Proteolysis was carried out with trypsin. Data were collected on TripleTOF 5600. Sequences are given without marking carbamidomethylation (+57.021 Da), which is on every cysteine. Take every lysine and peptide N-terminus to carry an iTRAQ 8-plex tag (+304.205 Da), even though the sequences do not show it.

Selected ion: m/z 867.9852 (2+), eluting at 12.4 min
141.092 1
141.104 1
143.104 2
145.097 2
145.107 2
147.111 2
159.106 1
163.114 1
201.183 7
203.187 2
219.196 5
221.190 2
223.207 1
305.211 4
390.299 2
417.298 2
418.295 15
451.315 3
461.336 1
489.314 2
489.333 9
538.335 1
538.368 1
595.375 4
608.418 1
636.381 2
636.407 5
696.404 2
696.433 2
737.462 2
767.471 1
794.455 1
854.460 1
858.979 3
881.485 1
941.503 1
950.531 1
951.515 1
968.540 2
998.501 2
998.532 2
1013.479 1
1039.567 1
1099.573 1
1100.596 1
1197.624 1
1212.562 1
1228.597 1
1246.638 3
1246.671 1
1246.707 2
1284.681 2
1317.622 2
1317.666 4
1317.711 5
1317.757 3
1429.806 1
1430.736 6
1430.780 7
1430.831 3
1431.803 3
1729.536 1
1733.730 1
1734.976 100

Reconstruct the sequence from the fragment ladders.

Precursor neutral mass is 1733.956 Da (m/z 867.9852, charge state 2+).

Here is the y series, read from the C-terminus and starting from water plus a proton (19.018):
y1 451.315: +432.297 = K(+304.21)
y3 595.375: +144.060 = tentatively G + S, order unknown
y4 696.433: +101.058 = T
y5 767.471: +71.038 = A
y? 1246.671: +479.200 = residues left unassigned
y? 1317.711: +71.040 = A
MH+ minus the last y ion: 417.25 = L/I with the terminal +304.21

Series: b; read from: N-terminus; start: a proton (1.007):
b1 418.295: +417.288 = L/I with the terminal +304.21
b2 489.333: +71.038 = A
b3 636.407: +147.074 = F
b4 737.462: +101.055 = T
b? 968.540: +231.078 = tentatively A + C(+57.02), order unknown
b? 1039.567: +71.027 = A
b? 1197.624: +158.057 = tentatively A + S, or G + T, order unknown
(MH+ - H2O) less the final b ion: 519.33 = tentatively K(+304.21) + S, order unknown

Given the precursor mass, the b ion at 1197.624 and the y ion at 595.375 break bonds that are 57.03 apart: G
Given the precursor mass, the b ion at 1197.624 and the y ion at 451.315 break bonds that are 87.03 apart: S

That gives LAFT[231.078 Da]ATGSK; these steps do not settle the rest. L = Leu or Ile.

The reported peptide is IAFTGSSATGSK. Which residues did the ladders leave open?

Gap 231.078 -> GSS (231.086)
Calculated mass 1733.977 Da; observed 1733.956 Da.

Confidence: almost certain, 99%
Fragment ions: 390.299 (a1) | 418.295 (b1) | 451.315 (y1) | 461.336 (a2) | 489.333 (b2) | 595.375 (y3) | 608.418 (a3) | 636.407 (b3) | 696.433 (y4) | 737.462 (b4) | 767.471 (y5) | 858.979 (p-H2O^2+) | 941.503 (y7) | 950.531 (b7-H2O) | 968.540 (b7) | 998.532 (y8) | 1039.567 (b8) | 1099.573 (y9) | 1197.624 (b10) | 1246.671 (y10) | 1284.681 (b11) | 1317.711 (y11)